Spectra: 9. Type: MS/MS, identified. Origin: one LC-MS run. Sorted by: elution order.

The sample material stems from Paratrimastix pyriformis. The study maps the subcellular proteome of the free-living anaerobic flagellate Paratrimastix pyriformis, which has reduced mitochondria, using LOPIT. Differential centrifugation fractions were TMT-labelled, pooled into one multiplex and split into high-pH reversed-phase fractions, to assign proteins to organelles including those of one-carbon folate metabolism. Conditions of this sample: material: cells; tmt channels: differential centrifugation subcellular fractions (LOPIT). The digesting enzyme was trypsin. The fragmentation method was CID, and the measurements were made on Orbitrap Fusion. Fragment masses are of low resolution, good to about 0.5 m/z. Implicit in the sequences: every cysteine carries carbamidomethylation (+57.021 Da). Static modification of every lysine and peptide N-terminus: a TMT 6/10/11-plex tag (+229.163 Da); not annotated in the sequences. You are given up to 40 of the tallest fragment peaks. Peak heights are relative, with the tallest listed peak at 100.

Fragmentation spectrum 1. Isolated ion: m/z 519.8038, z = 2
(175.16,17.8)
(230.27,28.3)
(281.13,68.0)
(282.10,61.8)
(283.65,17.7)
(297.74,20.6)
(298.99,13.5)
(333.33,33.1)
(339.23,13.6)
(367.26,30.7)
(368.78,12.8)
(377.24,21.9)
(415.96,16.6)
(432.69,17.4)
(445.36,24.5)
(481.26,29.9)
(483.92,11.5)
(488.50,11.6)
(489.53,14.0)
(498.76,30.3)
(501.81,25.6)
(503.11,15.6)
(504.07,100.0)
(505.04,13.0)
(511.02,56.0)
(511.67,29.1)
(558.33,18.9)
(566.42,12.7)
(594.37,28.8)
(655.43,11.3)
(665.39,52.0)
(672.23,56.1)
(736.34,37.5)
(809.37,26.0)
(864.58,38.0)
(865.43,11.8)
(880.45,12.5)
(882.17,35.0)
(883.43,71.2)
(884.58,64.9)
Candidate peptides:
1) HNLAAQR (confidence 0.99)
Backbone bonds with an ion: 6 of 6
Organism: Paratrimastix pyriformis
Residues whose order the peaks leave open: none
Fragment annotation: y1 175.16 | y4 445.36 | y5 558.33 | y6 672.23 | b1 367.26 | b2 481.26 | b3 594.37 | b4 665.39 | b4 2+ 333.33 | b5 736.34 | b5 2+ 368.78 | b6 864.58 | a1 339.23 | a3 566.42 | precursor-H2O 2+ 511.02 | b6 M+1 865.43

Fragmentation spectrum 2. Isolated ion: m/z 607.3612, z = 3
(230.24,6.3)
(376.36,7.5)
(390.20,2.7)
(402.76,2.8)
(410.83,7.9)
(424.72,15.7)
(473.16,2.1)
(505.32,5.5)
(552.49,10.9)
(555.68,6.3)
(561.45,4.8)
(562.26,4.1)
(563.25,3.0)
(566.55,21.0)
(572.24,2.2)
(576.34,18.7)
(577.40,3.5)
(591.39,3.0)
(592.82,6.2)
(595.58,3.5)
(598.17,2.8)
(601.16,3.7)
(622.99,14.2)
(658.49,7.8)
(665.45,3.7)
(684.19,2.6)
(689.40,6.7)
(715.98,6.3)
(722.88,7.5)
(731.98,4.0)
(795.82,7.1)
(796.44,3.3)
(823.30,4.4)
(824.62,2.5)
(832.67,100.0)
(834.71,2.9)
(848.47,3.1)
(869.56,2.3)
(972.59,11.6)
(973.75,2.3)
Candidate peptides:
1) CTKPWIAEK (confidence 0.99)
Backbone bonds with an ion: 7 of 8
Organism: Paratrimastix pyriformis
Residues whose order the peaks leave open: P4-W5
Fragment annotation: y1 376.36 | y2 505.32 | y3 576.34 | y4 689.40 | y6 972.59 | y7 2+ 665.45 | y8 2+ 715.98 | b1 390.20 | b3 848.47 | b3 2+ 424.72 | b5 2+ 566.55 | b6 2+ 622.99 | b7 2+ 658.49 | b8 2+ 722.88 | y3 M+1 577.40 | y6 M+1 973.75

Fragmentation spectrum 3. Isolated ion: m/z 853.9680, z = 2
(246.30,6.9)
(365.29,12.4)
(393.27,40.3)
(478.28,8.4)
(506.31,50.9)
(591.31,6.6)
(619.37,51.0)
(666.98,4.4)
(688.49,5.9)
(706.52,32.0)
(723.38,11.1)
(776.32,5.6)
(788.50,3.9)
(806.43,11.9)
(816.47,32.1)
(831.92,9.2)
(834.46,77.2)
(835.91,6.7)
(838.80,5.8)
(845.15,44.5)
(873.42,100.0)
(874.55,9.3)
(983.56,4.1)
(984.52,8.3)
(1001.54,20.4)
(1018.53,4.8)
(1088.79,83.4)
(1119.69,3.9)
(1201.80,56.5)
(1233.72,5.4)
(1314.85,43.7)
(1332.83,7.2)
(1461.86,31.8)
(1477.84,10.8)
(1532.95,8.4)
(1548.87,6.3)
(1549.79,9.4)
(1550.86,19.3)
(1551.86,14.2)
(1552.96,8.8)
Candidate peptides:
1) YLLSQPSTNVEAR (confidence 0.99)
Backbone bonds with an ion: 12 of 12
Organism: Paratrimastix pyriformis
Residues whose order the peaks leave open: none
Fragment annotation: y2 246.30 | y7 776.32 | y8 873.42 | y9 1001.54 | y10 1088.79 | y11 1201.80 | y12 1314.85 | b1 393.27 | b2 506.31 | b3 619.37 | b4 706.52 | b5 834.46 | b7 1018.53 | b8 1119.69 | b9 1233.72 | b10 1332.83 | b11 1461.86 | b12 1532.95 | y9-H2O 983.56 | y9-NH3 984.52 | b4-H2O 688.49 | b5-H2O 816.47 | a1 365.29 | a2 478.28 | a3 591.31 | a5 806.43 | precursor-H2O 2+ 845.15 | y8 M+1 874.55

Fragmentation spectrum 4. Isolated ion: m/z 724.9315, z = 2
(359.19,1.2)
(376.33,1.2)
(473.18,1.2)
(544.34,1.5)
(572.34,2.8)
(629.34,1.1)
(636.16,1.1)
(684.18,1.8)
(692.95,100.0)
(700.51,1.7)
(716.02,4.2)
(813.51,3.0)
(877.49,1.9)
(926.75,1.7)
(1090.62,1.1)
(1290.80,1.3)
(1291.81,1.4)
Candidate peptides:
1) ENVGALLM(ox)K (confidence 0.90)
Backbone bonds with an ion: 4 of 8
Organism: Paratrimastix pyriformis
Residues whose order the peaks leave open: E1-V3, A5-L6, L7-M8
Fragment annotation: y1 376.33 | b3 572.34 | b4 629.34 | b6 813.51 | a3 544.34 | precursor-H2O 2+ 716.02

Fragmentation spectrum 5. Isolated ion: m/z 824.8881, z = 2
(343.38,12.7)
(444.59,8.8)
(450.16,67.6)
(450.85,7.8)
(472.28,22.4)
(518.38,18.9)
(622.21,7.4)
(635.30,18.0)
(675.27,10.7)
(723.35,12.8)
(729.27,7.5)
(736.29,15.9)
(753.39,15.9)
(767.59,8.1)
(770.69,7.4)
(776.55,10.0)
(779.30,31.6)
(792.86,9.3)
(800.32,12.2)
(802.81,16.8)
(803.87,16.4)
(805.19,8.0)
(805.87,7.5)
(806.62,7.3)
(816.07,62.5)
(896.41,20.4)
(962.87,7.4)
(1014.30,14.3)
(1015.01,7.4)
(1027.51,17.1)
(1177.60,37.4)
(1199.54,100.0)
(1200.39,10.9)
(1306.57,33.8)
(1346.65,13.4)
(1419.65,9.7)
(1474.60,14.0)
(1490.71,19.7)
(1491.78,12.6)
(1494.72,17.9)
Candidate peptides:
1) LEYTCMGDFQR (confidence 0.99)
Backbone bonds with an ion: 8 of 10
Organism: Paratrimastix pyriformis
Residues whose order the peaks leave open: T4-C5, G7-D8
Fragment annotation: y3 450.16 | y5 622.21 | y6 753.39 | y8 1014.30 | y9 1177.60 | y10 1306.57 | b1 343.38 | b2 472.28 | b3 635.30 | b5 896.41 | b6 1027.51 | b8 1199.54 | b9 1346.65 | b10 1474.60 | b4 or y6-NH3 736.29 | precursor-H2O 2+ 816.07 | b8 M+1 1200.39

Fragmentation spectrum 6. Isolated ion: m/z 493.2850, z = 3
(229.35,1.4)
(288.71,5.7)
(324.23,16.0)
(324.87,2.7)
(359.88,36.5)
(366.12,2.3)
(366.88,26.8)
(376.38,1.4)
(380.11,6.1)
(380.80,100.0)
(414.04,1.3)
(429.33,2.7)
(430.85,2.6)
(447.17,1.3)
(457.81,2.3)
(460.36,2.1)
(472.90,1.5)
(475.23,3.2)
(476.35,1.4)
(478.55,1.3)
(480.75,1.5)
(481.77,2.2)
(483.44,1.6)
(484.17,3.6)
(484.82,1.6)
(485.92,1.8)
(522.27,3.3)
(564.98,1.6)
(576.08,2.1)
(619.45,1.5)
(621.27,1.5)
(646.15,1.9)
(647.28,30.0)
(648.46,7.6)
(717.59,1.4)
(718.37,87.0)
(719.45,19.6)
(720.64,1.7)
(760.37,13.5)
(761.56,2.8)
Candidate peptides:
1) AAGM(ox)AIPVFSIR (confidence 0.99)
Backbone bonds with an ion: 3 of 11
Organism: Paratrimastix pyriformis
Residues whose order the peaks leave open: A1-A5, P7-V8, F9-R12
Fragment annotation: y4 522.27 | y6 718.37 | y6 2+ 359.88 | b5 647.28 | b5 2+ 324.23 | b6 760.37 | b6 2+ 380.80 | b5 M+1 648.46 | y6 M+1 719.45 | b6 M+1 761.56

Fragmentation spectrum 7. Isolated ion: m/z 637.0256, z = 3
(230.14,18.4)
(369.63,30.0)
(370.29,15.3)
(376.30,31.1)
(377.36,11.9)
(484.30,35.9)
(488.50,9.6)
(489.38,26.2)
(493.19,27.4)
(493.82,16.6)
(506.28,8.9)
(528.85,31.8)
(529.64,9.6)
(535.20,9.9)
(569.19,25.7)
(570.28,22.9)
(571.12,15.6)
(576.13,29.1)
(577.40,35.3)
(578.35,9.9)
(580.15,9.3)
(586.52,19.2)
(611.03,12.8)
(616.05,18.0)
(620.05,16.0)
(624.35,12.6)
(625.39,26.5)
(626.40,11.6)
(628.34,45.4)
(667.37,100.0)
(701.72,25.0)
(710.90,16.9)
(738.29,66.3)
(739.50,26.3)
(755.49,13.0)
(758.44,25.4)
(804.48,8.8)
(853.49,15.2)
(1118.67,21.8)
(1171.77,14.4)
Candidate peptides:
1) LLLADTEADPAPAVQR (confidence 0.90)
Backbone bonds with an ion: 3 of 15
Organism: Paratrimastix pyriformis
Residues whose order the peaks leave open: L1-D5, T6-A8, P10-R16
Fragment annotation: y7 738.29 | y7 2+ 369.63 | y8 853.49 | b5 755.49 | b8 2+ 528.85 | b9 2+ 586.52 | b9-H2O 2+ or y11 2+ 577.40

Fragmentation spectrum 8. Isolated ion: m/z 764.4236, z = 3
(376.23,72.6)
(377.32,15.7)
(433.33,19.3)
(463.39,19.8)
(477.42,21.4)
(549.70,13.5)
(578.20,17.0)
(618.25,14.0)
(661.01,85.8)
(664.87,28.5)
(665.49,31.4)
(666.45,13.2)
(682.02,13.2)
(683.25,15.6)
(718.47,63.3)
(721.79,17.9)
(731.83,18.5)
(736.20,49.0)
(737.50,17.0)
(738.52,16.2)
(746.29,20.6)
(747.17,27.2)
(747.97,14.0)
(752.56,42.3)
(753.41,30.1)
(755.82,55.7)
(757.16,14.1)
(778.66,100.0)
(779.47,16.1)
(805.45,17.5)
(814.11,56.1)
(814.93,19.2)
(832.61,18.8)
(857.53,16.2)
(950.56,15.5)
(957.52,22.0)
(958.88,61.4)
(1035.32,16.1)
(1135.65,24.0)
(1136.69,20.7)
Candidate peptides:
1) QLLSENSDIVNLASDSK (confidence 0.90)
Backbone bonds with an ion: 8 of 16
Organism: Paratrimastix pyriformis
Residues whose order the peaks leave open: Q1-E5, N6-V10
Fragment annotation: y1 376.23 | y2 463.39 | y3 578.20 | y4 665.49 | y5 736.20 | y12 2+ 746.29 | b10 2+ 664.87 | b11 2+ 721.79 | b12 2+ 778.66 | b13 2+ 814.11 | b14 2+ 857.53 | b16 2+ 958.88 | y12-H2O 2+ 737.50 | b8-H2O 2+ 549.70 | y1 M+1 377.32 | y4 M+1 666.45

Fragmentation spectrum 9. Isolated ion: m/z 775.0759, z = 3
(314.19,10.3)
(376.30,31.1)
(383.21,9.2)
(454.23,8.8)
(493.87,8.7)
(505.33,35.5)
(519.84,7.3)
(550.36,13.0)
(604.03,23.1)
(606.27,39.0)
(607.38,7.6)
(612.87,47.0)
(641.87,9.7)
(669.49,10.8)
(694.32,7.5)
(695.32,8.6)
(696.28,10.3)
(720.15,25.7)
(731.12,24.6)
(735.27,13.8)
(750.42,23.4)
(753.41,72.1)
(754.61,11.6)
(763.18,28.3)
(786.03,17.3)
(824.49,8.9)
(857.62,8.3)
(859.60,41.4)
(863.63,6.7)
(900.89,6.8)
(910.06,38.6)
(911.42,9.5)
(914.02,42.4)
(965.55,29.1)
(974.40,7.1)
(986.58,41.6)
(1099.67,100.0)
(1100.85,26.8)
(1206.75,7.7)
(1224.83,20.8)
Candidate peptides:
1) SLYTYELPTDSAFTEK (confidence 0.99)
Backbone bonds with an ion: 9 of 15
Organism: Paratrimastix pyriformis
Residues whose order the peaks leave open: S1-T4, Y5-E6, P8-D10
Fragment annotation: y1 376.30 | y2 505.33 | y3 606.27 | y4 753.41 | y5 824.49 | y6 911.42 | y9 1224.83 | y9 2+ 612.87 | y10 2+ 669.49 | b4 694.32 | b6 986.58 | b6 2+ 493.87 | b7 1099.67 | b7 2+ 550.36 | b11 2+ 750.42 | b12 2+ 786.03 | b13 2+ 859.60 | b14 2+ 910.06 | b15 2+ 974.40 | y9-H2O 1206.75 | y9-H2O 2+ 604.03 | b14-H2O 2+ 900.89 | b15-H2O 2+ 965.55 | y3 M+1 607.38 | y4 M+1 754.61 | b7 M+1 1100.85